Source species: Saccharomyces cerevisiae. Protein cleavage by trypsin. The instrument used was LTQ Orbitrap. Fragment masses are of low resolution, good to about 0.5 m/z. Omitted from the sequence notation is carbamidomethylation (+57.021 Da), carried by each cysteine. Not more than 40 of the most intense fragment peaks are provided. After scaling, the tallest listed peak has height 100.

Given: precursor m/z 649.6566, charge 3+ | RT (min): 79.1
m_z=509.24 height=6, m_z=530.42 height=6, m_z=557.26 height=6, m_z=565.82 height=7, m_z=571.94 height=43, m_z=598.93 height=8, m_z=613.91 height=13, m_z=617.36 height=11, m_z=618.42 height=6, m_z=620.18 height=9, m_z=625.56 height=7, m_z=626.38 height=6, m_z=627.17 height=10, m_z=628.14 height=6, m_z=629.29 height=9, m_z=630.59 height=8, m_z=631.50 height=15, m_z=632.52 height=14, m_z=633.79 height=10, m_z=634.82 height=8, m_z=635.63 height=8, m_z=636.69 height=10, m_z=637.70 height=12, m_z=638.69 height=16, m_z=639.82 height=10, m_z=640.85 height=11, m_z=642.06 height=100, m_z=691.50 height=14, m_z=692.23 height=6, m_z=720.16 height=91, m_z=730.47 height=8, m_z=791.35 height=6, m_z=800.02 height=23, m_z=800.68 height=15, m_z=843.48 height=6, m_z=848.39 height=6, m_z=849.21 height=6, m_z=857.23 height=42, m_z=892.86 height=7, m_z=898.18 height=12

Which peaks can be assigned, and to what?
m/z 509.24: b4
m/z 530.42: y4
m/z 571.94: y15^3+
m/z 617.36: y5
m/z 642.06: y11^2+
m/z 691.50: y12^2+
m/z 720.16: y13^2+
m/z 730.47: y6
m/z 800.02: y14^2+
m/z 843.48: y7
m/z 857.23: y15^2+

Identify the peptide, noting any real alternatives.
YANCGVPDQVIISHAFR (near certain)

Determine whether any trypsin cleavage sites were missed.
No site was missed.